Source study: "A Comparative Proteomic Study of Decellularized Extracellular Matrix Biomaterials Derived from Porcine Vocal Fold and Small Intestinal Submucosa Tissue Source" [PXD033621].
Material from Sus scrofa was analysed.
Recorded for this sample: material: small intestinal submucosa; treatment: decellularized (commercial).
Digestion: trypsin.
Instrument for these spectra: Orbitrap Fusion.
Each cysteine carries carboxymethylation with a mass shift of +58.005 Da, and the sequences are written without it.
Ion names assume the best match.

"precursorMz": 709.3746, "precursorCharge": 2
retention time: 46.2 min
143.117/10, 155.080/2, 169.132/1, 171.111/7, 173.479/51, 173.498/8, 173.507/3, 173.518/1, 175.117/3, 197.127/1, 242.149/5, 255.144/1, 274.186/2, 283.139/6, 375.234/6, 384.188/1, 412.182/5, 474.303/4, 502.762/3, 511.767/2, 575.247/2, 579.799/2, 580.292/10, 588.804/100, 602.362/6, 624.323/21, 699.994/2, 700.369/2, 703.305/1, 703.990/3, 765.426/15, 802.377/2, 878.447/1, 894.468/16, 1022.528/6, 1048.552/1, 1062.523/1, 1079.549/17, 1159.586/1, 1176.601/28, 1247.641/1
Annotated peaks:
y(1) +R 175.12
y(2) +V 274.19
y(3) +T 375.23
y(4) +V 474.30
y(5) +Q 602.36
y(6) +Y 765.43
y(7) +E 894.47
y(8) +Q 1022.53
y(8)^2 511.77
y(9) +G 1079.55
y(10) +P 1176.60
y(10)^2 588.80
y(11) +A 1247.64
y(11)^2 624.32
b(2) +GL 171.11
b(3) +A 242.15
y(8)-H2O^2 502.76
y(9)-NH3 1062.52
y(10)-H2O^2 579.80
y(10)-NH3^2 580.29
a(2) 143.12
precursor-H2O^2 700.37
PG internal 155.08
PGQ internal 283.14
PGQE internal 412.18
PGQEY internal 575.25
PGQEYQ internal 703.31
Best match: GLAPGQEYQVTVR (99%)
Modified residues: none; Molecular formula: C62H100N18O20; Theoretical neutral mass: 1416.7361 Da; Neutral mass: 1416.735 Da; Order not shown by the fragments: G1-L2